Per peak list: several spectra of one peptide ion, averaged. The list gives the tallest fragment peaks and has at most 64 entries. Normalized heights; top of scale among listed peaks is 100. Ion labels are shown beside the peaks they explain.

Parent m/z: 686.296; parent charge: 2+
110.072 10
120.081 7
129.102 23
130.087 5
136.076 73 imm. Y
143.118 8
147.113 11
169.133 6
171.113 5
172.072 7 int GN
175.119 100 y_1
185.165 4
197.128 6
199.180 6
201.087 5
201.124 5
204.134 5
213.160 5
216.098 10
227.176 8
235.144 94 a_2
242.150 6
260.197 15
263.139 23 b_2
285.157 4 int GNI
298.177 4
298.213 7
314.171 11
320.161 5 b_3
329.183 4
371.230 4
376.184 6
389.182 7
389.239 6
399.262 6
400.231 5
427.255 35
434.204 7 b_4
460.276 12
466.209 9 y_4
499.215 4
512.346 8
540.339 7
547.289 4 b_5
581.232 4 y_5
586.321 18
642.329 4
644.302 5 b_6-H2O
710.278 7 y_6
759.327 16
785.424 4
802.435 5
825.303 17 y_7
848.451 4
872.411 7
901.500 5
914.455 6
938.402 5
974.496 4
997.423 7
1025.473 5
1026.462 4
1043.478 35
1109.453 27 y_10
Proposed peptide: YVGNIDEDGVC(+31.99)R 99%
Intensity explained: 49%
Cleavages seen: 8 of 11
Order taken from the database: Y1-V2, G9-C11

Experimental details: Biological source: Escherichia coli. Fragmentation = HCD.